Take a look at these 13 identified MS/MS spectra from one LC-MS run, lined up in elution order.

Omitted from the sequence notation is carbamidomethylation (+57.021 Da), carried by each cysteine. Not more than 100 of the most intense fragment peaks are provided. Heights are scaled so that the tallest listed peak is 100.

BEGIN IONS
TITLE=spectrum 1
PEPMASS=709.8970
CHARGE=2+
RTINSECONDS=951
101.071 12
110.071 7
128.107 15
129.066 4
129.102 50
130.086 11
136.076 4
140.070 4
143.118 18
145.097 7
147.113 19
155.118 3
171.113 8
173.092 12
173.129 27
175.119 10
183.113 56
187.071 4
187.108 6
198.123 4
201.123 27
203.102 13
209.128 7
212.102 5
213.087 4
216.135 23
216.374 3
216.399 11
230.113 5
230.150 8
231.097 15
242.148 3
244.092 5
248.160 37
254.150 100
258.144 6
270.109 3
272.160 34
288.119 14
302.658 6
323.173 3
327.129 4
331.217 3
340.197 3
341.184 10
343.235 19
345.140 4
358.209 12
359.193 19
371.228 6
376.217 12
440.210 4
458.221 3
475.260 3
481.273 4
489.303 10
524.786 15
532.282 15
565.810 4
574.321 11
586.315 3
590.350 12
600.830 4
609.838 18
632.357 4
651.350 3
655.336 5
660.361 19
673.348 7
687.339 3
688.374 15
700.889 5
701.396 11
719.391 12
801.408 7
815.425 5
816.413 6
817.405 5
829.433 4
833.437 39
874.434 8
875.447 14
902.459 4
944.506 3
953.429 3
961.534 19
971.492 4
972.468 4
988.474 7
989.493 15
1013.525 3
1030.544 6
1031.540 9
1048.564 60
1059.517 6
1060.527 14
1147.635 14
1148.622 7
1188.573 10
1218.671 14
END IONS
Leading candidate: VTAVSKNETLQTK
Confidence: 0.99
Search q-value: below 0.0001 | Order not shown by the fragments: none
Labelled peaks:
y1	147.113
y2	248.160
y3	376.217
y4	489.303
y5	590.350
y6	719.391
y7	833.437
y8	961.534
y8++	481.273
y9	1048.564
y9++	524.786
y10	1147.635
y10++	574.321
y11	1218.671
y11++	609.838
y12++	660.361
b2	201.123
b3	272.160
b4	371.228
b11++	586.315
y1-H2O	129.102
y1-NH3	130.086
y2-H2O	230.150
y3-H2O	358.209
y3-NH3	359.193
y7-H2O	815.425
y7-NH3	816.413
y8-NH3	944.506
y9-H2O	1030.544
y9-NH3	1031.540
y10-NH3++	565.810
y11-H2O++	600.830
b2-H2O	183.113
b3-H2O	254.150
a2	173.129
a4	343.235
p-H2O++	700.889
int AV-CO	143.118
int TA-CO	145.097
int AV	171.113
int TA	173.092
int VS	187.108
int SK-H2O	198.123
int ET-CO	203.102
int QT-H2O	212.102
int ET-H2O	213.087
int SK	216.135
int QT	230.113
int ET	231.097
int LQ	242.148
int NE	244.092
int AVS	258.144
int NET-H2O	327.129
int NET	345.140
int NETL	458.221
Imm-Q	101.071

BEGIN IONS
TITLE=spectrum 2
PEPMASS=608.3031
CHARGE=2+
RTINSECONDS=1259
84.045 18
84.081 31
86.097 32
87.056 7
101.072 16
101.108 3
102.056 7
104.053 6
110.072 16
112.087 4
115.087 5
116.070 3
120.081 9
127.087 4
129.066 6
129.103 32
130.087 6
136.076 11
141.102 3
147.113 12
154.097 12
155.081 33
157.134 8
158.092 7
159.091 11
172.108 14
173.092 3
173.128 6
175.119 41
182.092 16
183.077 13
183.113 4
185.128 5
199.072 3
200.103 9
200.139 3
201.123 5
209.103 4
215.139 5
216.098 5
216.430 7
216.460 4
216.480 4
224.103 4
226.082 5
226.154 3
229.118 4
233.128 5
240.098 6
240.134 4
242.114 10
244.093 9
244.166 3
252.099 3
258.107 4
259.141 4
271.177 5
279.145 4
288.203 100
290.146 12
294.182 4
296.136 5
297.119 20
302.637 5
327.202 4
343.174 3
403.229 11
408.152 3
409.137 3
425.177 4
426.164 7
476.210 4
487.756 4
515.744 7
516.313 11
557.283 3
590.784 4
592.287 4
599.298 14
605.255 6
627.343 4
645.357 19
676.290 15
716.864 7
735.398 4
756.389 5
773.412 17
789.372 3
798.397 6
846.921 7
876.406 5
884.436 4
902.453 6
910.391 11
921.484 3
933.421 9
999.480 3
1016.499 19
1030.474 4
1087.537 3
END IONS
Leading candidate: QANEQELDLR
Confidence: 0.99
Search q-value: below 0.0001 | Order not shown by the fragments: none
Labelled peaks:
y1	175.119
y2	288.203
y3	403.229
y4	516.313
y5	645.357
y6	773.412
y7	902.453
y8	1016.499
y9	1087.537
b2	200.103
y1-NH3	158.092
y2-NH3	271.177
y5-H2O	627.343
y6-NH3	756.389
y8-NH3	999.480
b2-H2O	182.092
b2-NH3	183.077
b3-H2O	296.136
b3-NH3	297.119
b4-H2O	425.177
b4-NH3	426.164
b8-H2O	910.391
a1	101.072
a2	172.108
p-H2O++	599.298
int LD-CO	201.123
int NE-CO	216.098
int NE-H2O	226.082
int LD	229.118
int EQ-H2O	240.098
int NE	244.093
int EQ	258.107
Imm-E-H2O	84.045
Imm-L/I	86.097
Imm-N	87.056
Imm-E	102.056
Imm-R-NH3	112.087

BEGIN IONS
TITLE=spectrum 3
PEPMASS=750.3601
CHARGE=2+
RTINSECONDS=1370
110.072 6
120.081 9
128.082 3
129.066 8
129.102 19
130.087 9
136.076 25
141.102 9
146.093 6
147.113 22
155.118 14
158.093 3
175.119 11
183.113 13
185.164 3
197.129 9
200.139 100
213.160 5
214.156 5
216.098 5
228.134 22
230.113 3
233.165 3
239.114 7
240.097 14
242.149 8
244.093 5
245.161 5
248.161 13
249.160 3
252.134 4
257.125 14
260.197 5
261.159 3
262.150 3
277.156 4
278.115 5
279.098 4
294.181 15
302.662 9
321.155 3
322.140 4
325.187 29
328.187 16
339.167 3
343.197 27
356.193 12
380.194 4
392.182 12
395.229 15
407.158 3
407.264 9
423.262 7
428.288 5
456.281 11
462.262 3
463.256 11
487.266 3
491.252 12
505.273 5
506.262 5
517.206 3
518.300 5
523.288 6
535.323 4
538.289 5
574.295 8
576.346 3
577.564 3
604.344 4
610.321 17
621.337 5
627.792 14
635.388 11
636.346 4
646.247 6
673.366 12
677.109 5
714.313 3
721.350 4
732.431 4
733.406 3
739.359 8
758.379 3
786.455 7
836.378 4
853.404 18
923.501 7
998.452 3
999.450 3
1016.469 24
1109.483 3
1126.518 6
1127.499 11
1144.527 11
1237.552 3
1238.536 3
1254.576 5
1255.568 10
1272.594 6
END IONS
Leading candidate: NIQQYNESQFTK
Confidence: 0.99
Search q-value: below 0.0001 | Order not shown by the fragments: N1-I2
Labelled peaks:
y1	147.113
y2	248.161
y3	395.229
y4	523.288
y5	610.321
y6	739.359
y7	853.404
y8	1016.469
y9	1144.527
y10	1272.594
b2	228.134
b3	356.193
y1-H2O	129.102
y1-NH3	130.087
y4-H2O	505.273
y4-NH3	506.262
y6-H2O	721.350
y7-NH3	836.378
y8-H2O	998.452
y8-NH3	999.450
y9-H2O	1126.518
y9-NH3	1127.499
y10-H2O	1254.576
y10-NH3	1255.568
y10-H2O++	627.792
b3-NH3	339.167
a2	200.139
int IQ-CO	214.156
int SQ	216.098
int IQ	242.149
int NE	244.093
int QQ	257.125
int YN	278.115
int YNE	407.158
Imm-F	120.081
Imm-Y	136.076
Probable second peptide in the scan: LDYGQHIVSGTPGR, 2+, precursor 750.38. Ions: y1 175.119, b3 392.182, y5 487.266, y6 574.295, y7 673.366, y9 923.501

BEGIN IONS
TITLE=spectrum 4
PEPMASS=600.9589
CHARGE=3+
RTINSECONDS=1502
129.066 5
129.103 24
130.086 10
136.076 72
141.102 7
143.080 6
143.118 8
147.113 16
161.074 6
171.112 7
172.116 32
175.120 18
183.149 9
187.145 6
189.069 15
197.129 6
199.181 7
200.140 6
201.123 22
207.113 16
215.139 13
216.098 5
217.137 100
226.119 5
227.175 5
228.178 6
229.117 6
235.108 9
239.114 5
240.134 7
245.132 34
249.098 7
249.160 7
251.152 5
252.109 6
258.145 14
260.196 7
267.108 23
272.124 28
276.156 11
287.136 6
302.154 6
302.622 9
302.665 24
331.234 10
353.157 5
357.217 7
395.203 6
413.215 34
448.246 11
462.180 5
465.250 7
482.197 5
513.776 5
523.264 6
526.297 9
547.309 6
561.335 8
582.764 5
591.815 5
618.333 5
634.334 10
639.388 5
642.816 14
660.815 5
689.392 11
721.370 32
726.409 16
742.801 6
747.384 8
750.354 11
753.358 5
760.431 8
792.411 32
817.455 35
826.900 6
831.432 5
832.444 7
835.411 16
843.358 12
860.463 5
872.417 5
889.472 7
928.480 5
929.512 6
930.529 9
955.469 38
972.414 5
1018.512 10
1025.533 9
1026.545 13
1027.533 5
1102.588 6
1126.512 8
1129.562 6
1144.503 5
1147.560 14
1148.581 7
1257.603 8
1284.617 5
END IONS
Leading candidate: MGITNHEEYSLIHEK
Confidence: 0.99
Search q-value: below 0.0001 | Order not shown by the fragments: T4-N5
Labelled peaks:
y1	147.113
y2	276.156
y3	413.215
y3++	207.113
y4	526.297
y5	639.388
y6	726.409
y7	889.472
y8	1018.512
y9	1147.560
y10	1284.617
y10++	642.816
y12++	750.354
y14++	835.411
b2	189.069
b3	302.154
y1-H2O	129.103
y1-NH3	130.086
y2-H2O	258.145
y3-H2O	395.203
y9-H2O	1129.562
y14-NH3++	826.900
a2	161.074
int TNH	353.157
int TNHE	482.197
Imm-Y	136.076

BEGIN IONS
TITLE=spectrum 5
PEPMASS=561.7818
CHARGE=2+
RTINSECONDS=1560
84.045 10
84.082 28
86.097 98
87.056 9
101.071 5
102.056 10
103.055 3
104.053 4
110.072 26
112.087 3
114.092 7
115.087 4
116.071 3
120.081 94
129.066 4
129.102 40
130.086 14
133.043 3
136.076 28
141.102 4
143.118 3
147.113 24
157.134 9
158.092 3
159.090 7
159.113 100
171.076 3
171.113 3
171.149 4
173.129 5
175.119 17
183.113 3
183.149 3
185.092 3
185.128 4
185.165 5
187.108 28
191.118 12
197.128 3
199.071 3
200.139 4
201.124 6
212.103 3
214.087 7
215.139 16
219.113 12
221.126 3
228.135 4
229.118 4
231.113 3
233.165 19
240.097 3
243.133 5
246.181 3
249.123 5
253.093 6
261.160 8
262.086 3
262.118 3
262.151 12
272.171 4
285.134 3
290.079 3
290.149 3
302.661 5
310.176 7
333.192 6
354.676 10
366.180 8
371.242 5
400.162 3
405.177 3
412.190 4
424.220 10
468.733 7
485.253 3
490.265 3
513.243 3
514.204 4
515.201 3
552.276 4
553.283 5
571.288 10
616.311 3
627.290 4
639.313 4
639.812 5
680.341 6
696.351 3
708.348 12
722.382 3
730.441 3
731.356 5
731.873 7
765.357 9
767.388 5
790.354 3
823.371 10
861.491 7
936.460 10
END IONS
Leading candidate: SVLDHFNYK
Confidence: 0.99
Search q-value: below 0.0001 | Order not shown by the fragments: S1-V2
Labelled peaks:
y1	147.113
y2	310.176
y3	424.220
y4	571.288
y5	708.348
y5++	354.676
y6	823.371
y6++	412.190
y7	936.460
y7++	468.733
b2	187.108
b5	552.276
y1-H2O	129.102
y1-NH3	130.086
a2	159.113
int LD-CO	201.124
int LD	229.118
int DH	253.093
int FN	262.118
int HF	285.134
int LDH	366.180
int DHF	400.162
int LDHF	513.243
int DHFN	514.204
Imm-K-NH3	84.082
Imm-L/I	86.097
Imm-N	87.056
Imm-H	110.072
Imm-F	120.081
Imm-Y	136.076

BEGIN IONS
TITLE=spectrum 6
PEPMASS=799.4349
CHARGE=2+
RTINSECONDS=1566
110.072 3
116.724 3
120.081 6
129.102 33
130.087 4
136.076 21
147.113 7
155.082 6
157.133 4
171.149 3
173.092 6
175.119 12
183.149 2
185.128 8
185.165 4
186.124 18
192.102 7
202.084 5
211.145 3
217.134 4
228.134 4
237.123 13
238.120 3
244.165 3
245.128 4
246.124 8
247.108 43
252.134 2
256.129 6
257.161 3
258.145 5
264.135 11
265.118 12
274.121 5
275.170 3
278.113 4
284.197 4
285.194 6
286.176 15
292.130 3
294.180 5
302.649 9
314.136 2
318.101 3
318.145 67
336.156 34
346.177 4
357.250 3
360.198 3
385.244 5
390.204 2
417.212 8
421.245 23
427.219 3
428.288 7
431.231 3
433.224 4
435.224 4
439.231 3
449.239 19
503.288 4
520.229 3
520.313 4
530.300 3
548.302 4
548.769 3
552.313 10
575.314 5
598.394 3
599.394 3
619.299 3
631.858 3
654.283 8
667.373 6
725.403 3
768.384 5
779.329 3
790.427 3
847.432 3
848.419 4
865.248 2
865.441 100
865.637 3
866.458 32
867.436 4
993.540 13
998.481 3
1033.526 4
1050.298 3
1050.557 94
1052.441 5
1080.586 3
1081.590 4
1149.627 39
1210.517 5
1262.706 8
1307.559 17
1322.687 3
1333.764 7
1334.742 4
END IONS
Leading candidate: YTALVGKPSEITYR
Confidence: 0.99
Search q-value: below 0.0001 | Order not shown by the fragments: Y1-T2, S9-E10, T12-Y13
Labelled peaks:
y1	175.119
y3	439.231
y4	552.313
y6	768.384
y7	865.441
y7++	433.224
y8	993.540
y9	1050.557
y10	1149.627
y10++	575.314
y11	1262.706
y11++	631.858
y12++	667.373
b2	265.118
b3	336.156
b4	449.239
b5	548.302
y7-H2O	847.432
y7-NH3	848.419
y9-NH3	1033.526
b2-H2O	247.108
b3-H2O	318.145
b4-H2O	431.231
b5-H2O	530.300
a2	237.123
a4	421.245
a5	520.313
p-H2O++	790.427
int TA-H2O	155.082
int AL-CO	157.133
int TA	173.092
int AL	185.128
int GK	186.124
int ALV	284.197
int VGK	285.194
int TAL	286.176
int PSE	314.136
int TALV	385.244
int PSEI	427.219
Imm-Y	136.076
Probable second peptide in the scan: QYPGTWSCVCGQR, 2+, precursor 799.85. Ions: b2 292.130, y3 360.198, y4 520.229, y5 619.299, y6 779.329, y8 1052.441, y11 1307.559

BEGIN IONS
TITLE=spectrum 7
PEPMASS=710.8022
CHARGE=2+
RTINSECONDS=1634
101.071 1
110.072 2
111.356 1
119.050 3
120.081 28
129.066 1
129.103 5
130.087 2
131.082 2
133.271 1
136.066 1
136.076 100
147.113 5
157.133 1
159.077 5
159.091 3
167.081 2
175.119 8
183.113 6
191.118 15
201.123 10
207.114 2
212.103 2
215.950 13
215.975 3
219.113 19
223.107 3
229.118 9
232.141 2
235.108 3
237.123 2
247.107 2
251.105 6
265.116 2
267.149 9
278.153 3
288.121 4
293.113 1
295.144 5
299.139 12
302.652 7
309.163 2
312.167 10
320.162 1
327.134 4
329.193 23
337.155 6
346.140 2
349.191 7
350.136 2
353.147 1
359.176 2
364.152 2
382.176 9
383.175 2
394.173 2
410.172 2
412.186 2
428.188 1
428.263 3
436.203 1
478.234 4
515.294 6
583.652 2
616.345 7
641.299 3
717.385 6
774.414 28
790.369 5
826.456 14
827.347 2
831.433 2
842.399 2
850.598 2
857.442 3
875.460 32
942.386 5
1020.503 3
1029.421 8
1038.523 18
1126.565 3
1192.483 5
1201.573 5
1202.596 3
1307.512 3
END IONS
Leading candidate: LDYSDDAYEAMK
Confidence: 0.99
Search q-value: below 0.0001 | Order not shown by the fragments: D5-A7
Labelled peaks:
y1	147.113
y2	278.153
y3	349.191
y4	478.234
y5	641.299
y8	942.386
y9	1029.421
y10	1192.483
y11	1307.512
b2	229.118
y1-H2O	129.103
y1-NH3	130.087
a2	201.123
int AYE-H2O	346.140
int DAY	350.136
int AYE	364.152
Imm-Y	136.076
Probable second peptide in the scan: FAYYTGTTSVPGR, 2+, precursor 710.35. Ions: y1 175.119, b2 219.113, y2 232.141, y3 329.193, b3 382.176, y4 428.263, y5 515.294, y6 616.345, y7 717.385, y8 774.414, y9 875.460, y10 1038.523

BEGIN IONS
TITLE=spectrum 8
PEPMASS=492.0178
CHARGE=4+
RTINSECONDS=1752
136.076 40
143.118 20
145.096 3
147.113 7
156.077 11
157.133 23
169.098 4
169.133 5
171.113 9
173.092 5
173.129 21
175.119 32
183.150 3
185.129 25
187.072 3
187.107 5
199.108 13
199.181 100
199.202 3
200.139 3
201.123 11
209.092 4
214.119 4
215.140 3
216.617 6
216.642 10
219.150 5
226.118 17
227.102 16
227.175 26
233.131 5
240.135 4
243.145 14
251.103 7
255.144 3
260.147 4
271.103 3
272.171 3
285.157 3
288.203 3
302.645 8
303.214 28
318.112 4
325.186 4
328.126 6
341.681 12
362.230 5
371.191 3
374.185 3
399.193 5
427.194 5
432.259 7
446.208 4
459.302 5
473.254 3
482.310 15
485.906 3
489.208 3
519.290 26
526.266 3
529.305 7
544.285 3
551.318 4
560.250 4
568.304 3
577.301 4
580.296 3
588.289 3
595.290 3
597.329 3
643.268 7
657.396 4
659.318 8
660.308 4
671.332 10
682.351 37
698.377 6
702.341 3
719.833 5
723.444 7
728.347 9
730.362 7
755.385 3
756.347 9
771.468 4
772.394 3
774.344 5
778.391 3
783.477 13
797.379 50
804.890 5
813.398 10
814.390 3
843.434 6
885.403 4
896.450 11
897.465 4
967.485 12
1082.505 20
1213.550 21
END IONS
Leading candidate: LIIAVNKMDAVDYSEKR
Confidence: 0.99
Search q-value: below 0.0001 | Order not shown by the fragments: A4-V5
Labelled peaks:
y1	175.119
y2	303.214
y3	432.259
y4	519.290
y4++	260.147
y5	682.351
y5++	341.681
y6	797.379
y6++	399.193
y7	896.450
y8	967.485
y9	1082.505
y10	1213.550
y11++	671.332
y12++	728.347
y12+++	485.906
y14++	813.398
y15+++	580.296
b2	227.175
y12-NH3++	719.833
y14-NH3++	804.890
a2	199.181
int AV-CO	143.118
int IA-CO	157.133
int AV	171.113
int IA	185.129
int DA	187.072
int VN	214.119
int NK	243.145
int YS	251.103
int AVN	285.157
int MDA	318.112
int NKM	374.185
int KMDA	446.208
int VNKM	473.254
Imm-Y	136.076

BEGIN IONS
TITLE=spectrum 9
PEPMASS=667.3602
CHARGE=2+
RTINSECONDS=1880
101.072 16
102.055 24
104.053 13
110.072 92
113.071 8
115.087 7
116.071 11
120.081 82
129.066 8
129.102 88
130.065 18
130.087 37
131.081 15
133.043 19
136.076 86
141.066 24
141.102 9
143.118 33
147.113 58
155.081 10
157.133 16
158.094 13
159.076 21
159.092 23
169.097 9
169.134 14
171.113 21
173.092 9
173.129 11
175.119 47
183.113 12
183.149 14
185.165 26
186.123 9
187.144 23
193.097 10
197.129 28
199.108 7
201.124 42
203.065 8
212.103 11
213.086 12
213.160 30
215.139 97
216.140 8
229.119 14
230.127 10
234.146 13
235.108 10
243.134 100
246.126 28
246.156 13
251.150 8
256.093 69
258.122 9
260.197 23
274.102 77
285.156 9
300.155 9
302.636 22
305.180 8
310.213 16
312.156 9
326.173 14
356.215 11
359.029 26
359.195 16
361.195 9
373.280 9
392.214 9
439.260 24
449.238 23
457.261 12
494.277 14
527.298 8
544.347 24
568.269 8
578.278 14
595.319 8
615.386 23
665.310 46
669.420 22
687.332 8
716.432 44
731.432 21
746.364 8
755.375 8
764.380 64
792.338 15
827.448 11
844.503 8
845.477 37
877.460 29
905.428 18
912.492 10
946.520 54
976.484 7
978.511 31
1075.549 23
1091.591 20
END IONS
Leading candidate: LELTIVSEGSASK
Confidence: 0.90
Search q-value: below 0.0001 | Order not shown by the fragments: L1-E2
Labelled peaks:
y1	147.113
y2	234.146
y3	305.180
y4	392.214
y5	449.238
y6	578.278
y7	665.310
y8	764.380
y9	877.460
y10	978.511
y11	1091.591
b2	243.134
b3	356.215
b4	457.261
b6	669.420
y1-H2O	129.102
y1-NH3	130.087
y8-H2O	746.364
b4-H2O	439.260
a2	215.139
int SEG-H2O	256.093
int SEG	274.102
Imm-E	102.055
a2 iso1	216.140

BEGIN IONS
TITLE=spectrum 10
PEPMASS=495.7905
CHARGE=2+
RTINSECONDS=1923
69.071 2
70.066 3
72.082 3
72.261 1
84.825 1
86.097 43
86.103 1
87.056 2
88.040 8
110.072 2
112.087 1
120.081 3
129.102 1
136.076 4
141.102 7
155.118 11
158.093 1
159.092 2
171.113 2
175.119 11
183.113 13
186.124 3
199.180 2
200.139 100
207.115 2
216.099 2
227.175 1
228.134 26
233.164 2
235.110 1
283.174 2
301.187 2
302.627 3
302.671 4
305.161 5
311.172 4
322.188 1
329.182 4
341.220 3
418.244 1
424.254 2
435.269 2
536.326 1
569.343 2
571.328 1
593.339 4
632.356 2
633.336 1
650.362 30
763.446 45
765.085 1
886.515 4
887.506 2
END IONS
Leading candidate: NIIGGTIFR
Confidence: 0.99
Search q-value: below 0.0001 | Order not shown by the fragments: N1-I2, G5-T6
Labelled peaks:
y1	175.119
y2	322.188
y3	435.269
y5	593.339
y6	650.362
y7	763.446
b2	228.134
b3	341.220
y1-NH3	158.093
y2-NH3	305.161
y3-NH3	418.244
y6-H2O	632.356
y6-NH3	633.336
a1	87.056
a2	200.139
int IG	171.113
int II-CO	199.180
int GGT	216.099
int II	227.175
int IGGT	329.182
Imm-L/I	86.097
Imm-R-NH3	112.087
Imm-F	120.081

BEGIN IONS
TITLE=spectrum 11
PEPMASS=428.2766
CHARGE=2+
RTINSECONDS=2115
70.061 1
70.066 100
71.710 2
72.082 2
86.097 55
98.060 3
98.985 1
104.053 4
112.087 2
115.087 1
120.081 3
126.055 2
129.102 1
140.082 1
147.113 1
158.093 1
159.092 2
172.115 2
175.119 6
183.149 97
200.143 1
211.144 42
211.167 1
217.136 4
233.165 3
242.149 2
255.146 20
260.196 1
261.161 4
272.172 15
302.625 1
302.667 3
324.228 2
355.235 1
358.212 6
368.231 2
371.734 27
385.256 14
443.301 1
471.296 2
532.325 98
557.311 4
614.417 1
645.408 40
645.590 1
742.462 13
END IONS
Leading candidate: LPIFLPR
Confidence: 0.99
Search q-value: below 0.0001 | Order not shown by the fragments: none
Labelled peaks:
y1	175.119
y2	272.172
y3	385.256
y4	532.325
y5	645.408
y6	742.462
y6++	371.734
b2	211.144
b3	324.228
b4	471.296
y1-NH3	158.093
y2-NH3	255.146
y3-NH3	368.231
a2	183.149
a4	443.301
int IF-CO	233.165
int IF	261.161
int PIF	358.212
Imm-P	70.066
Imm-L/I	86.097
Imm-R-NH3	112.087
Imm-F	120.081

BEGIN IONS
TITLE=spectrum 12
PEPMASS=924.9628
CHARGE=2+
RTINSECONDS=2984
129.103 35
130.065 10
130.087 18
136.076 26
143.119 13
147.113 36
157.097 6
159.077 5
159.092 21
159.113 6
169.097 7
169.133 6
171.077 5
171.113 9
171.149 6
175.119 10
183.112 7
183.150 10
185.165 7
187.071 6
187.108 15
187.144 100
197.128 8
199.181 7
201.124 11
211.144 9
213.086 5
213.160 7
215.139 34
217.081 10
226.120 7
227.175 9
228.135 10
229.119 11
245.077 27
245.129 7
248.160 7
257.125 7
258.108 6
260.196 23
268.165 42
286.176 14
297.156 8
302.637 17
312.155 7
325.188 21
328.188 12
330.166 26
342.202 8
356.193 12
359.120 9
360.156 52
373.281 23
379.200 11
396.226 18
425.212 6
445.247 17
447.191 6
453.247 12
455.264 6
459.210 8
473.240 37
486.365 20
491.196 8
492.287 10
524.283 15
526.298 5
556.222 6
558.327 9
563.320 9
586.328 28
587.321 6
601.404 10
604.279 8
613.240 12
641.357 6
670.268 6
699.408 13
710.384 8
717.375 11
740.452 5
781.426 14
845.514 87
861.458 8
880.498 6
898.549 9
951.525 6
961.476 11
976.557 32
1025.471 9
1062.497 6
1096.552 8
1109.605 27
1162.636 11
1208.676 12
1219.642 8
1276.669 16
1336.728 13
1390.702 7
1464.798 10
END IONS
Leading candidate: TLDENGGWMPFDILLK
Confidence: 0.99
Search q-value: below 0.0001 | Order not shown by the fragments: T1-L2, P10-D12
Labelled peaks:
y1	147.113
y2	260.196
y3	373.281
y4	486.365
y7	845.514
y8	976.557
y9	1162.636
y11	1276.669
b2	215.139
b3	330.166
b4	459.210
y1-H2O	129.103
y1-NH3	130.087
b2-H2O	197.128
b3-H2O	312.155
b5-NH3	556.222
b6-NH3	613.240
b7-NH3	670.268
a2	187.144
int DIL	342.202
int DEN	359.120
int PFD	360.156
int PFDI	473.240
int MPFD	491.196
int PFDIL	586.328
int PFDILL	699.408
Imm-W	159.092

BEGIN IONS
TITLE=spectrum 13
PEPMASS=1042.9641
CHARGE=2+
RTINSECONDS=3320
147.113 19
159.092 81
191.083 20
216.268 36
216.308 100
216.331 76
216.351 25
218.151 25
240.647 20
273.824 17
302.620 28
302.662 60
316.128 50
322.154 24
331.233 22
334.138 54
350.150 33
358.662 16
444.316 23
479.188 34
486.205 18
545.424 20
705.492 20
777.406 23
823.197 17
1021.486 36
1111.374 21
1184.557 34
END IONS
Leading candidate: STYWEYAYEDSMDLIAK
Confidence: 0.90
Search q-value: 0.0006 | Order not shown by the fragments: S1-A7, E9-D10, S11-D13
Labelled peaks:
y1	147.113
y2	218.151
y3	331.233
y4	444.316
y7	777.406
y9	1021.486
y10	1184.557
b3-H2O	334.138
int YWE	479.188
Imm-W	159.092

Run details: Material from Echinococcus multilocularis was analysed. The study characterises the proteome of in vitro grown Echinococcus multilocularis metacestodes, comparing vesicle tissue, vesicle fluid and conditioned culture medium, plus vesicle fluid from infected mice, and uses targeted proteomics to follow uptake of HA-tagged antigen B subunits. Recorded for this sample: material: metacestode vesicle tissue; method: nanoLC C18, Q Exactive, data-dependent label-free. The proteins were cleaved with trypsin. Fragmented using HCD.